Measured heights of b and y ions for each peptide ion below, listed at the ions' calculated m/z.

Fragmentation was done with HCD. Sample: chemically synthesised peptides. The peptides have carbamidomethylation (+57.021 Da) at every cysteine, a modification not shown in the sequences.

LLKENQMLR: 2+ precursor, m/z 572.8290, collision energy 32
  175.119=150 y1
  227.175=100 b2
  288.203=50 y2
  355.270=20 b3
  419.243=50 y3
  459.745=999 y7^2+
  484.313=70 b4
  516.287=360 y8^2+
  547.302=70 y4
  661.345=350 y5
  790.388=799 y6
  918.483=659 y7
  1031.567=50 y8

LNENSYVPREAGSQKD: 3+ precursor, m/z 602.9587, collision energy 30
  228.134=705 b2
  262.140=353 y2
  357.177=176 b3
  390.198=59 y3
  494.246=881 y9^2+
  534.252=59 y5
  537.272=29 b9^2+
  543.781=353 y10^2+
  605.289=59 y6
  625.312=382 y11^2+
  668.828=646 y12^2+
  725.850=793 y13^2+
  773.368=88 b14^2+
  790.371=999 y14^2+
  837.416=88 b15^2+
  847.392=852 y15^2+
  987.485=529 y9
  1086.554=88 y10
  1249.617=29 y11

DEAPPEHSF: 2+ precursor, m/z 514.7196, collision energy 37
  166.086=60 y1
  245.077=999 b2
  253.118=50 y2
  308.640=20 y5^2+
  316.114=50 b3
  357.166=170 y6^2+
  390.177=230 y3
  519.220=30 y4
  616.273=390 y5
  713.325=799 y6
  784.362=70 y7

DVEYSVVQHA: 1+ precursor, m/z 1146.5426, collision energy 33
  215.103=260 b2
  227.114=999 y2
  344.145=669 b3
  355.172=250 y3
  454.241=340 y4
  507.209=300 b4
  553.309=110 y5
  594.241=310 b5
  640.341=120 y6
  693.309=150 b6
  792.377=110 b7
  803.405=70 y7
  920.436=20 b8
  932.447=30 y8
  1031.516=20 y9
  1057.495=60 b9

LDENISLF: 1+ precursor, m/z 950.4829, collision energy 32
  229.118=450 b2
  279.170=210 y2
  358.161=360 b3
  472.204=999 b4
  585.288=470 b5
  672.320=120 b6
  785.404=120 b7

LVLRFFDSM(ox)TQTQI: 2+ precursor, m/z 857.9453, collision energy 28
  213.160=220 b2
  260.160=430 y2
  361.208=589 y3
  482.345=280 b4
  489.267=90 y4
  563.292=120 b9^2+
  590.314=180 y5
  613.816=160 b10^2+
  629.413=210 b5
  677.845=260 b11^2+
  728.369=559 b12^2+
  751.869=110 y12^2+
  776.482=569 b6
  792.398=150 b13^2+
  891.509=719 b7
  978.541=240 b8
  1125.576=709 b9
  1226.624=509 b10
  1354.682=999 b11
  1455.730=509 b12

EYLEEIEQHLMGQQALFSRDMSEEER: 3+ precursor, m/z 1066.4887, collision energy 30
  175.119=270 y1
  293.113=579 b2
  304.162=390 y2
  406.197=200 b3
  433.204=160 y3
  535.240=230 b4
  643.278=40 y10^2+
  664.282=330 b5
  735.338=70 y12^2+
  777.367=140 b6
  780.319=220 y6
  799.367=50 y13^2+
  891.907=609 y15^2+
  957.428=879 y16^2+
  1013.970=689 y17^2+
  1082.499=999 y18^2+
  1146.528=400 y19^2+
  1171.527=70 b9
  1211.050=869 y20^2+
  1267.592=470 y21^2+
  1284.611=70 b10
  1332.113=310 y22^2+
  1396.634=270 y23^2+
  1453.176=140 y24^2+

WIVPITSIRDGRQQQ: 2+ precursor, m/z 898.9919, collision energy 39
  147.076=180 y1
  275.135=20 y2
  300.171=999 b2
  399.239=110 b3
  403.194=20 y3
  496.292=30 b4
  500.768=20 y8^2+
  544.284=30 y9^2+
  559.295=20 y4
  594.808=20 y10^2+
  616.316=480 y5
  697.899=50 b12^2+
  699.876=370 y12^2+
  731.343=90 y6
  749.410=170 y13^2+
  761.928=30 b13^2+
  805.952=30 y14^2+
  825.957=40 b14^2+
  1181.668=140 b10
  1398.745=130 y12

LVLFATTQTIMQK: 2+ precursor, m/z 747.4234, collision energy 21
  147.113=192 y1
  213.160=768 b2
  275.171=154 y2
  326.244=538 b3
  406.212=577 y3
  473.312=230 b4
  544.349=307 b5
  584.805=192 y10^2+
  620.344=192 y5
  641.347=999 y11^2+
  748.402=269 y6
  849.450=307 y7
  950.498=807 y8
  1021.535=845 y9
  1168.603=730 y10
  1281.687=384 y11

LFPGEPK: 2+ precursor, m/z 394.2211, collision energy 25
  147.113=10 y1
  244.166=260 y2
  261.160=140 b2
  264.145=450 y5^2+
  337.679=20 y6^2+
  430.230=40 y4
  527.282=999 y5
  674.351=30 y6

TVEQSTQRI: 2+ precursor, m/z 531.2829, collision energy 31
  132.102=310 y1
  201.123=999 b2
  288.203=659 y2
  330.166=40 b3
  366.704=420 y6^2+
  416.262=240 y3
  431.225=869 y7^2+
  517.309=340 y4
  604.341=490 y5
  646.304=280 b6
  732.400=500 y6
  861.442=999 y7